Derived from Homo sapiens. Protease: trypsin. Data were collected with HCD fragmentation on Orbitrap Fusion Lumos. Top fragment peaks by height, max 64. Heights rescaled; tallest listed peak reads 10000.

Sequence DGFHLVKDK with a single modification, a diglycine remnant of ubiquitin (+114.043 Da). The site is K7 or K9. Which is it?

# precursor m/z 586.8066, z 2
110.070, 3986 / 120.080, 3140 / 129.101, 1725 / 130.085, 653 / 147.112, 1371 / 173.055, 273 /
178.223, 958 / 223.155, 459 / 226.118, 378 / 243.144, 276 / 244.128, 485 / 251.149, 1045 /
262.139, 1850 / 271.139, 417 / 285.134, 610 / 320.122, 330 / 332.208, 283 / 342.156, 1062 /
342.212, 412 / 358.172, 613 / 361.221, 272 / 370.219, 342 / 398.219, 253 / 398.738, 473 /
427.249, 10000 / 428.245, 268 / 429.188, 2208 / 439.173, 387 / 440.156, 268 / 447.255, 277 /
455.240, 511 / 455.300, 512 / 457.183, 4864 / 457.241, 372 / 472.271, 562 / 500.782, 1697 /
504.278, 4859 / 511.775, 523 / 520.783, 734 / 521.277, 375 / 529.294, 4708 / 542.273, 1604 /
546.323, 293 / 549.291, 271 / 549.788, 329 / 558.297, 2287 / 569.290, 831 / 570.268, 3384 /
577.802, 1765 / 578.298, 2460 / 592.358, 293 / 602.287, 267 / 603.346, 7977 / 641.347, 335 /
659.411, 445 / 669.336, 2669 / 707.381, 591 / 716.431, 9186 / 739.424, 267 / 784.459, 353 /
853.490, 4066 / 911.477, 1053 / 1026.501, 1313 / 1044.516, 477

The modified site is K7, giving DGFHLVK[GG]DK. For y1 at 147.112, y2 at 262.139 and b8 at 1026.501, K7 gives a match and placement on K9 gives none.

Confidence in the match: 99%
Marked peaks:
110.07 imm(H)
120.08 imm(F)
129.10 y1-H2O
130.09 y1-NH3
147.11 y1
173.06 b2
223.16 internal HL-CO
244.13 y2-H2O
251.15 internal HL
262.14 y2
285.13 internal FH
320.12 b3
342.16 internal GFH
342.21 internal VK[GG]
358.17 internal K[GG]D
398.22 internal FHL
427.25 y6++
429.19 a4
439.17 b4-H2O
455.24 internal GFHL
455.30 internal LVK[GG]
457.18 b4
457.24 internal VK[GG]D
500.78 y7++
504.28 y3
520.78 y8-NH3++
529.29 y8++
542.27 a5
570.27 b5
577.80 p-H2O++
578.30 p-NH3++
592.36 internal HLVK[GG]
603.35 y4
669.34 b6
716.43 y5
853.49 y6
911.48 b7
1026.50 b8